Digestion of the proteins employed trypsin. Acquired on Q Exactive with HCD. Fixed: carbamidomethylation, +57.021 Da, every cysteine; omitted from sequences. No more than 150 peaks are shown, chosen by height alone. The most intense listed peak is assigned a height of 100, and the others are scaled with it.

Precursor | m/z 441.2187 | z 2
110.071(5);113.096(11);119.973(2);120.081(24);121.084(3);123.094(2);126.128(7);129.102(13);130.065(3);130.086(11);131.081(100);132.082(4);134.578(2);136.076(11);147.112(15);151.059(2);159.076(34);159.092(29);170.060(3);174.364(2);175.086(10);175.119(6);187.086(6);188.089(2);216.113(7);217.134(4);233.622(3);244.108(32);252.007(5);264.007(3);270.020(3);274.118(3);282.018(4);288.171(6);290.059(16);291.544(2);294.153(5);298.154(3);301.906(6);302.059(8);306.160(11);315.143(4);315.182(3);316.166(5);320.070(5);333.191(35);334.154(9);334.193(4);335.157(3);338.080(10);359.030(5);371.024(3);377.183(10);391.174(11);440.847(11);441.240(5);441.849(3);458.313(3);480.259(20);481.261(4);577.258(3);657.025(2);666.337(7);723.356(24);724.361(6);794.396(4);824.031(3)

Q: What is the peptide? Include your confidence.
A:
1) SAGWFWK (99%)

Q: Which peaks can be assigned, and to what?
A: 147.112 is y1, 333.191 is y2, 480.259 is y3, 666.337 is y4, 723.356 is y5, 794.396 is y6, 159.076 is b2, 129.102 is y1-H2O, 130.086 is y1-NH3, 315.182 is y2-H2O, 316.166 is y2-NH3, 131.081 is a2, 216.113 is internal GW-CO, 244.108 is internal GW, 306.160 is internal WF-CO, 315.143 is internal AGW, 334.154 is internal WF, 391.174 is internal GWF, 577.258 is internal GWFW, 120.081 is imm(F), 159.092 is imm(W), 121.084 is imm(F)+i, 334.193 is y2+i, 335.157 is internal WF+i, 481.261 is y3+i, 724.361 is y5+i